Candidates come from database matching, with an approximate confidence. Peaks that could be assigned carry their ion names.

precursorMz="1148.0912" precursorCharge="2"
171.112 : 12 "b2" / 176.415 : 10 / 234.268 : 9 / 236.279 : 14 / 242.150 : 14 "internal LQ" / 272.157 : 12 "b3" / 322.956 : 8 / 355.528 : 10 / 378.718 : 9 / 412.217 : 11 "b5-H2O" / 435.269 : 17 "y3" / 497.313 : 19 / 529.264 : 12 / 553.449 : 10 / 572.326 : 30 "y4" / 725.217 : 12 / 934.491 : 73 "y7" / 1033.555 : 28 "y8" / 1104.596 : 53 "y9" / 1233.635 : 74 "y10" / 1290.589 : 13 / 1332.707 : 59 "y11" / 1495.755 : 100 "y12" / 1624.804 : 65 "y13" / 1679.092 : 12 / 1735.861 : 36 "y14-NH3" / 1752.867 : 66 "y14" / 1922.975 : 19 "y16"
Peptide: AVTTGLQEYVEAVSFQHFIR 0.99
Modifications: none; Formula: C105H159N27O31; Calculated mass: 2294.1695 Da; Matched intensity: 83%; Backbone bonds with an ion: 13 of 19; Protein: Translin-associated protein X (Tsnax, Q9JHB5); Order not fixed by the main ion series: A1-V2, G5-L6, S14-Q16, F18-R20

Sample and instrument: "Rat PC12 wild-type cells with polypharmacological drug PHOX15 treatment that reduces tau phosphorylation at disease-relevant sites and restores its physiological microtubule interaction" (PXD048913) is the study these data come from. The sample is from Rattus norvegicus. Proteins were cut into peptides with trypsin. Run on Q Exactive.